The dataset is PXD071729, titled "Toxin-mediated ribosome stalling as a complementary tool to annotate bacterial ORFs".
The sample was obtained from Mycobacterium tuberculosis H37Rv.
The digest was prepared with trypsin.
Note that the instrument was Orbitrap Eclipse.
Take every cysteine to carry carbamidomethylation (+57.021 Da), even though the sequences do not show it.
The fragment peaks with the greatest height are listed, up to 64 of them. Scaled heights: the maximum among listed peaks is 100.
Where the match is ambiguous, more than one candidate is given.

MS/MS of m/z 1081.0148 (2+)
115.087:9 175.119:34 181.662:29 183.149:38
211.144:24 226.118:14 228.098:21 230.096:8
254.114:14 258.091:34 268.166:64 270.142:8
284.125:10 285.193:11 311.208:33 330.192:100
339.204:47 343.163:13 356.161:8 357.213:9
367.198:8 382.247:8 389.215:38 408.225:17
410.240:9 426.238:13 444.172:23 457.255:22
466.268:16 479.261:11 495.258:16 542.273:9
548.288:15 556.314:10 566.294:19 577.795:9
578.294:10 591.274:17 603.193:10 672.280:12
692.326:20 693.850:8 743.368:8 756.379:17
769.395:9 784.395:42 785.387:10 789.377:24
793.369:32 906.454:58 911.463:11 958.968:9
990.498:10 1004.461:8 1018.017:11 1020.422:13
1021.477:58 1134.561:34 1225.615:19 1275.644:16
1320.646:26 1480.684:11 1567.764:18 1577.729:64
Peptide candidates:
  SSAPLGAPCWIDLTTSDVDR - very strong
Error: -0.3 ppm | Intensity explained: 48% | Bond coverage: 12 of 19 | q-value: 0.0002 | From protein: Conserved protein (Rv0911, I6XA34) | Protein positions: 5-24
Fragment assignments:
115.087:9[unknown] 175.119:34[y1] 181.662:29[unknown] 183.149:38[unknown]
211.144:24[unknown] 226.118:14[int(GAP)] 228.098:21[b3-H2O] 230.096:8[unknown]
254.114:14[unknown] 258.091:34[unknown] 268.166:64[int(PLG)] 270.142:8[unknown]
284.125:10[unknown] 285.193:11[unknown] 311.208:33[unknown] 330.192:100[unknown]
339.204:47[int(APLG)] 343.163:13[b4] 356.161:8[unknown] 357.213:9[unknown]
367.198:8[unknown] 382.247:8[unknown] 389.215:38[y3] 408.225:17[unknown]
410.240:9[unknown] 426.238:13[unknown] 444.172:23[int(PCW)] 457.255:22[unknown]
466.268:16[unknown] 479.261:11[unknown] 495.258:16[b6-H2O] 542.273:9[unknown]
548.288:15[unknown] 556.314:10[unknown] 566.294:19[b7-H2O] 577.795:9[unknown]
578.294:10[unknown] 591.274:17[y5] 603.193:10[unknown] 672.280:12[int(PCWID)]
692.326:20[y6] 693.850:8[unknown] 743.368:8[unknown] 756.379:17[unknown]
769.395:9[unknown] 784.395:42[unknown] 785.387:10[unknown] 789.377:24[y13²⁺]
793.369:32[y7] 906.454:58[y8] 911.463:11[unknown] 958.968:9[unknown]
990.498:10[unknown] 1004.461:8[y9-NH3] 1018.017:11[unknown] 1020.422:13[unknown]
1021.477:58[y9] 1134.561:34[y10] 1225.615:19[unknown] 1275.644:16[unknown]
1320.646:26[y11] 1480.684:11[y12] 1567.764:18[unknown] 1577.729:64[y13]